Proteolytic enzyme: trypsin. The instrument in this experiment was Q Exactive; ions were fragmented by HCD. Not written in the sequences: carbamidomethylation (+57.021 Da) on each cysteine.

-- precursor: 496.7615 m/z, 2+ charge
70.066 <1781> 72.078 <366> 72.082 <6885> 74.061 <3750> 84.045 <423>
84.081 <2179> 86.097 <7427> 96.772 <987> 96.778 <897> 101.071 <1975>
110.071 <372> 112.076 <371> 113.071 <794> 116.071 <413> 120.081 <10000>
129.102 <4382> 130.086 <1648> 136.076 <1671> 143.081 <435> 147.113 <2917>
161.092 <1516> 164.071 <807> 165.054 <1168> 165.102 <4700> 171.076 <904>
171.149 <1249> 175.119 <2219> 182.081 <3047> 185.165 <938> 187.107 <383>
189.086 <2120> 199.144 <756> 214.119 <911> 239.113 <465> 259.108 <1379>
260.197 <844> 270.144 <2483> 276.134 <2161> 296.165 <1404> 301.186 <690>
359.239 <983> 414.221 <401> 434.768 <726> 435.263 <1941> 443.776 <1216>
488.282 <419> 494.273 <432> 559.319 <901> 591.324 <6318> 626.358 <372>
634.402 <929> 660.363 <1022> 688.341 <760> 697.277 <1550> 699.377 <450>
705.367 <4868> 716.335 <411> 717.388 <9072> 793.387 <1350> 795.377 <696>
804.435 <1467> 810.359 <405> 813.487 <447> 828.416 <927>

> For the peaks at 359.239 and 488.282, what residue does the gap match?
It works out to 129.043, which fits glutamate (E) (residue mass 129.043).

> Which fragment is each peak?
mz,ion
175.119,y1 +R
359.239,y3 +AL
488.282,y4 +E
559.319,y5 +A
660.363,y6 +T
717.388,y7 +G
276.134,b2 +FQ
699.377,y7-H2O
828.416,y8-NH3
414.221,y8-H2O++
259.108,b2-NH3
74.061,imm T
84.045,imm E-H2O
86.097,imm L/I
101.071,imm Q
120.081,imm F

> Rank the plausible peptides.
FQGTAEALR
How sure: 0.99
Could also be: nothing close

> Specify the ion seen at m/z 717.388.
That's y7 at m/z 717.388, in other words the last 7 residues (GTAEALR), charge 1+.

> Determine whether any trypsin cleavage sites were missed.
Zero.

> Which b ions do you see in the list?
b2.